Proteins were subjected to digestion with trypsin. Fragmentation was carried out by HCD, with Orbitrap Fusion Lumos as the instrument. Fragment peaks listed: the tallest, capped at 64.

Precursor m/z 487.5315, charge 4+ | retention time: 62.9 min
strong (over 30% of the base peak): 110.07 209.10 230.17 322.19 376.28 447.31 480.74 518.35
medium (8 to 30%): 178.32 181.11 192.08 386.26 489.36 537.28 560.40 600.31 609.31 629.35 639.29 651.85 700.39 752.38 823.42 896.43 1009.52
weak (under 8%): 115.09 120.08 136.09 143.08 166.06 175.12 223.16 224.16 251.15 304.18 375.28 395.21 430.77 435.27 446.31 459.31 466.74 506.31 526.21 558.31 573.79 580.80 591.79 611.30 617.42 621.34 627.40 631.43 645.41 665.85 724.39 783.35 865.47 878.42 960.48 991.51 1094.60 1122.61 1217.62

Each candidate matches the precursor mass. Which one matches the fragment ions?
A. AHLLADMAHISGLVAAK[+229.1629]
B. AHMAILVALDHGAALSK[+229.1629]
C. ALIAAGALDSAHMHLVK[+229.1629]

Chosen: A (AHLLADMAHISGLVAAK[+229.1629]).

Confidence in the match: 99%
Interpreted peaks: 110.07 is Imm-H; 115.09 is int AA-CO; 143.08 is int AA; 181.11 is a(2); 209.10 is b(2); 223.16 is int HL-CO; 224.16 is y(2)²⁺; 230.17 is intact tag; 251.15 is int HL; 304.18 is b(3)-H2O; 322.19 is b(3); 376.28 is y(1); 395.21 is int HISG; 435.27 is b(4); 447.31 is y(2); 480.74 is b(9)²⁺; 506.31 is b(5); 518.35 is y(3); 537.28 is b(10)²⁺; 580.80 is b(11)²⁺; 600.31 is b(12)-H2O²⁺; 609.31 is b(12)²⁺; 617.42 is y(4); 621.34 is b(6); 665.85 is b(13)²⁺; 724.39 is a(7); 752.38 is b(7); 823.42 is b(8); 960.48 is b(9); 1217.62 is b(12)